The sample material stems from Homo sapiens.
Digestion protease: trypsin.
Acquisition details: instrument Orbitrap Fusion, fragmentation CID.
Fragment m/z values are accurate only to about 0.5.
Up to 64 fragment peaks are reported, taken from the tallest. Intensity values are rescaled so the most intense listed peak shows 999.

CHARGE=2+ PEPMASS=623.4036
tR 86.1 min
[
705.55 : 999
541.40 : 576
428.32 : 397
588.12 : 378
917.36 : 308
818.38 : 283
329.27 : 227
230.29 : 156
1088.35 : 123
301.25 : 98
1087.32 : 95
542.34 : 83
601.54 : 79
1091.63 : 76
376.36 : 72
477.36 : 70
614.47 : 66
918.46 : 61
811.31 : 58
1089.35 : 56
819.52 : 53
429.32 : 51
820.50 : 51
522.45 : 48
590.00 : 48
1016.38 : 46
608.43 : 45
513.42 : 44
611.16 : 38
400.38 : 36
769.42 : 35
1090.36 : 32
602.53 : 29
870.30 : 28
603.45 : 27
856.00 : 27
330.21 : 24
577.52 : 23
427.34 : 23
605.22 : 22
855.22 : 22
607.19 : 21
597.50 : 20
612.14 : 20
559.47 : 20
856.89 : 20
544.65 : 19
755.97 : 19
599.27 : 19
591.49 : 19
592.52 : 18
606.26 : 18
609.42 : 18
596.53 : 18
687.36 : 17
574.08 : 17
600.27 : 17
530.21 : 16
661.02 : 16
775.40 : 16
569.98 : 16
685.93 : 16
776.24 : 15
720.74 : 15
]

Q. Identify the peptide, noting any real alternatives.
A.
#1 [TMT6plex]-VVLPMTK[TMT6plex] (firm, 99%)

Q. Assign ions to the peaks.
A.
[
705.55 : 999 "y4+"
541.40 : 576 "b3+"
428.32 : 397 "b2+"
588.12 : 378 "?"
917.36 : 308 "y6+"
818.38 : 283 "y5+"
329.27 : 227 "b1+"
230.29 : 156 "?"
1088.35 : 123 "?"
301.25 : 98 "a1+"
1087.32 : 95 "?"
542.34 : 83 "b3+ iso1"
601.54 : 79 "?"
1091.63 : 76 "?"
376.36 : 72 "y1+"
477.36 : 70 "y2+"
614.47 : 66 "prec-H2O++"
918.46 : 61 "y6+ iso1"
811.31 : 58 "?"
1089.35 : 56 "?"
819.52 : 53 "y5+ iso1"
429.32 : 51 "b2+ iso1"
820.50 : 51 "?"
522.45 : 48 "?"
590.00 : 48 "?"
1016.38 : 46 "?"
608.43 : 45 "y3+"
513.42 : 44 "a3+"
611.16 : 38 "?"
400.38 : 36 "a2+"
769.42 : 35 "b5+"
1090.36 : 32 "?"
602.53 : 29 "?"
870.30 : 28 "?"
603.45 : 27 "?"
856.00 : 27 "?"
330.21 : 24 "?"
577.52 : 23 "?"
427.34 : 23 "?"
605.22 : 22 "?"
855.22 : 22 "?"
607.19 : 21 "?"
597.50 : 20 "?"
612.14 : 20 "?"
559.47 : 20 "?"
856.89 : 20 "?"
544.65 : 19 "?"
755.97 : 19 "?"
599.27 : 19 "?"
591.49 : 19 "?"
592.52 : 18 "?"
606.26 : 18 "?"
609.42 : 18 "y3+ iso1"
596.53 : 18 "?"
687.36 : 17 "?"
574.08 : 17 "?"
600.27 : 17 "?"
530.21 : 16 "?"
661.02 : 16 "?"
775.40 : 16 "?"
569.98 : 16 "?"
685.93 : 16 "?"
776.24 : 15 "?"
720.74 : 15 "?"
]